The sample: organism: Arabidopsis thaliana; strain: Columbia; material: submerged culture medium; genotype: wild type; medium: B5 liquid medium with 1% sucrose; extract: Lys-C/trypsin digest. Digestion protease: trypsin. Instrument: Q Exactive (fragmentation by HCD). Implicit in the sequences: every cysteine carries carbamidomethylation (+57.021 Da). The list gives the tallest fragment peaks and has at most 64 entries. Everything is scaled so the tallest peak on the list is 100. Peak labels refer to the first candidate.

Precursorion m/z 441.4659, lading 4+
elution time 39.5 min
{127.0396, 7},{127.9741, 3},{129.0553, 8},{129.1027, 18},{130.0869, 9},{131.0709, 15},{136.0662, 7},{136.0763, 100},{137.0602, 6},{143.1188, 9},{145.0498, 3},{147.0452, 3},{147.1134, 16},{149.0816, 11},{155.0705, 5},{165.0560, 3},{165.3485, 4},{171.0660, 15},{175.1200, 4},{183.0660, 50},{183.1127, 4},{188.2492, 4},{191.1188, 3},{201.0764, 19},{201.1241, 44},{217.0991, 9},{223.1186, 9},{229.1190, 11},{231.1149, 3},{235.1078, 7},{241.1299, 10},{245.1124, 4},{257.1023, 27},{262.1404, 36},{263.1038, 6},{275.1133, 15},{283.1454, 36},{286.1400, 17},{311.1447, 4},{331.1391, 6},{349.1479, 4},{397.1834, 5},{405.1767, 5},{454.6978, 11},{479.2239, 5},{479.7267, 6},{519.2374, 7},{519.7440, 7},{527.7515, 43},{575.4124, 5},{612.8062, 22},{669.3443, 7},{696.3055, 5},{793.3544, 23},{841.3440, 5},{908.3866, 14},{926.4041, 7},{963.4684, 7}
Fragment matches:
mz,ion
136.08,Imm-Y
527.75,y9^2
262.14,y2
283.15,a2
612.81,y11^2
129.10,y1-18
286.14,int. DLG
147.11,y1
130.09,y1-17
669.34,y12^2
519.74,y9-17^2 isotope
519.24,y9-17^2
479.73,y8^2 isotope
479.22,y8^2
245.11,y2-17
311.14,b2
Hits:
- YFDLGLPHRDATDDK: high, 99%
Modified residues: none; Explained intensity: 44%; Cleavages seen: 7 of 14; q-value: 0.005; Observed mass: 1761.834 Da; Order taken from the database: Y1-F2, G5-L6, H8-D13